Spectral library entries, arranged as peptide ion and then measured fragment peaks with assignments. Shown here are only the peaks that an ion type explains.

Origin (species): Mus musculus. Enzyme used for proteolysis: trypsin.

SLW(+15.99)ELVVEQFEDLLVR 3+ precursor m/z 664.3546
1346.7228/5.7 (y11); 1148.5902/23.8 (y9); 1130.5858/8.6 (y9-H2O); 1019.5532/28.4 (y8); 1002.5260/21.6 (y8-NH3)
1001.5449/7.5 (y8-H2O); 891.4918/84.8 (y7); 843.4682/8.4 (b7); 744.4188/100.0 (y6); 645.3227/32.5 (b5)
627.3116/17.7 (b5-H2O); 617.3306/9.8 (a5); 615.3819/71.0 (y5); 544.2772/16.6 (int(W(+15.99)ELV)); 532.2398/30.6 (b4)
514.2299/17.1 (b4-H2O); 501.2733/17.3 (y8-H2O²⁺); 500.3548/51.0 (y4); 445.2074/30.5 (int(LW(+15.99)E)); 427.1955/4.8 (int(LW(+15.99)E-H2O))
403.1962/12.3 (b3); 392.1435/7.2 (int(FED)); 387.2710/30.5 (y3); 385.1870/6.8 (b3-H2O); 357.1777/10.6 (int(VEQ))
342.2016/8.7 (int(ELV)); 332.1236/49.4 (int(W(+15.99)E)); 316.1648/6.4 (int(LW(+15.99))); 314.1125/5.3 (int(W(+15.99)E-H2O)); 304.1300/6.3 (int(W(+15.99)E-CO))
277.1176/7.9 (int(FE)); 274.1865/29.9 (y2); 258.1065/10.1 (int(EQ)); 249.1231/6.9 (int(FE-CO)); 243.1332/8.7 (int(EL))
240.0977/20.4 (int(EQ-H2O)); 229.1181/22.1 (int(VE)); 215.1389/5.5 (int(EL-CO)); 213.1592/5.5 (int(LV)); 201.1231/17.9 (b2)
199.1438/6.7 (int(VV)); 185.1647/5.1 (int(LV-CO)); 175.1187/40.0 (y1); 173.1284/44.7 (a2); 171.1493/6.7 (int(VV-CO))
120.0808/77.9 (immonium F); 102.0552/24.2 (immonium E); 101.0712/15.0 (immonium Q)
How sure: 0.90

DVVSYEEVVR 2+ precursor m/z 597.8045
980.5032/32.6 (y8); 881.4348/71.0 (y7); 863.4179/3.7 (y7-H2O); 794.4029/26.3 (y6); 631.3393/16.4 (y5)
502.3010/15.1 (y4); 383.1901/3.6 (b4-H2O); 373.2554/5.3 (y3); 314.1710/6.9 (b3); 293.1127/3.4 (int(YE))
274.1864/3.9 (y2); 257.1600/3.5 (y2-NH3); 251.1024/3.3 (int(SY)); 229.1178/14.3 (int(EV)); 223.1076/5.8 (int(SY-CO))
215.1026/56.4 (b2); 201.1232/7.6 (int(EV-CO)); 187.1076/100.0 (a2); 175.1190/24.5 (y1); 158.0922/3.2 (y1-NH3)
136.0756/50.7 (immonium Y); 102.0555/3.5 (immonium E)
How sure: 0.99

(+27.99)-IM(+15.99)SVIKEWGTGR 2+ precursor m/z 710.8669
1132.6082/20.1 (y10); 1045.5824/9.5 (y9); 946.5090/68.6 (y8); 929.4715/3.3 (y8-NH3); 845.4362/4.0 (b7)
833.4249/59.7 (y7); 781.4386/4.1 (b7-CH4SO); 705.3299/43.5 (y6); 701.8592/15.4 (prec-H2O²⁺); 687.3157/2.8 (y6-H2O)
678.8659/100.0 (prec-CH4SO²⁺); 640.3215/3.1 (y11²⁺); 608.3236/5.4 (y11-CH4SO²⁺); 576.2884/32.4 (y5); 566.8066/9.6 (y10²⁺)
475.2219/8.9 (b4); 473.7591/4.6 (y8²⁺); 457.2118/30.8 (b4-H2O); 447.2254/5.5 (a4); 417.2156/5.5 (y7²⁺)
411.2242/8.5 (b4-CH4SO); 390.2079/11.4 (y4); 376.1521/17.4 (b3); 358.1422/38.8 (b3-H2O); 348.1582/3.5 (a3)
312.1552/6.1 (b3-CH4SO); 289.1212/32.8 (b2); 242.1857/4.8 (int(IK)); 232.1399/4.2 (y2); 225.1229/4.5 (b2-CH4SO)
187.1068/3.5 (int(SV)); 175.1193/11.5 (y1); 159.0910/4.6 (immonium W); 158.0913/3.6 (y1-NH3)
How sure: 0.90